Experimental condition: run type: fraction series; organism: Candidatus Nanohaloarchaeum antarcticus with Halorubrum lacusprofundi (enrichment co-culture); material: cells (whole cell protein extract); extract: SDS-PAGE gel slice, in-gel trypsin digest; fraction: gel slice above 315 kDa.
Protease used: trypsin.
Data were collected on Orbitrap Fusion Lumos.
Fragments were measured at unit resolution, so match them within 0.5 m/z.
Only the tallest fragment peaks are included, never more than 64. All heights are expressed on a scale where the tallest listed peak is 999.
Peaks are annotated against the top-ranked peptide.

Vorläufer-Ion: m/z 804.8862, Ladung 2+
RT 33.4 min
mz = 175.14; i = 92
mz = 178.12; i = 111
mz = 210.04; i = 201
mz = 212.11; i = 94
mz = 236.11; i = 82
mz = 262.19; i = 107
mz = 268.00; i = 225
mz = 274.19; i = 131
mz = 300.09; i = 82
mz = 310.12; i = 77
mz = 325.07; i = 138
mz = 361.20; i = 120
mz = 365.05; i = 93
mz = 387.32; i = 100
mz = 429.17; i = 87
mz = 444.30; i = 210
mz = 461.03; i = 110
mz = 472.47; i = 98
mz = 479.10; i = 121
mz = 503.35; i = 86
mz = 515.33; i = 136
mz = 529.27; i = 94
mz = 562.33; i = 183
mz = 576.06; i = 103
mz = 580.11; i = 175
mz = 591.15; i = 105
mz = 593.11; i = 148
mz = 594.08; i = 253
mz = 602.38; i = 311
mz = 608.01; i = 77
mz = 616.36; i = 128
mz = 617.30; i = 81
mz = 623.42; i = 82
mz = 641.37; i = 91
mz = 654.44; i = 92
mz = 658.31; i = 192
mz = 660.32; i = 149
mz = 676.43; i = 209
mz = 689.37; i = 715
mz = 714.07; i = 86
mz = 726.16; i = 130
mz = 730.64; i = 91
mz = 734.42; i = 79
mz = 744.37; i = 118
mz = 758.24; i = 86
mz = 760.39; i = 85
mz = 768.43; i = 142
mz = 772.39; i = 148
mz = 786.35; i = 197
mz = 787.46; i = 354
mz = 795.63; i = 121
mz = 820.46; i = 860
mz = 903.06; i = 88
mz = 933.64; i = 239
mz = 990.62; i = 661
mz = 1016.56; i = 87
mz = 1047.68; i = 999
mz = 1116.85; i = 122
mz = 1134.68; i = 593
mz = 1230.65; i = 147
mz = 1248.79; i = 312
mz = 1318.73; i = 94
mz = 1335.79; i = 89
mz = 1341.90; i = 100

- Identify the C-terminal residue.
  Arginine, written R.

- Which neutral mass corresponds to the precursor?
  1607.758 Da, from (m/z − 1.00728) × 2.

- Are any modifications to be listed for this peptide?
  Yes, this peptide carries acetylation on the N-terminus.

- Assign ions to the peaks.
    175.14 y1
  387.32 y3
  444.30 y4
  515.33 y5
  602.38 y6
  689.37 y7
  820.46 y8
  933.64 y9
  990.62 y10
  1047.68 y11
  1134.68 y12
  1248.79 y13
  361.20 b4
  562.33 b6
  676.43 b8
  1230.65 y13-H2O
  658.31 b8-H2O
  772.39 b9-NH3
  274.19 b3 or y2
  1318.73 b15-NH3 or y14-NH3
  1335.79 y14 or b15

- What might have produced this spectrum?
  [Acetyl]-SSGSNSGGLMSSAGLVR, 0.99

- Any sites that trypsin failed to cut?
  It has none.

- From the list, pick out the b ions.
  b4, b6 and b8.

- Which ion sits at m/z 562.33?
  Peak m/z 562.33 -> b6: the first 6 residues (SSGSNS), charge 1+.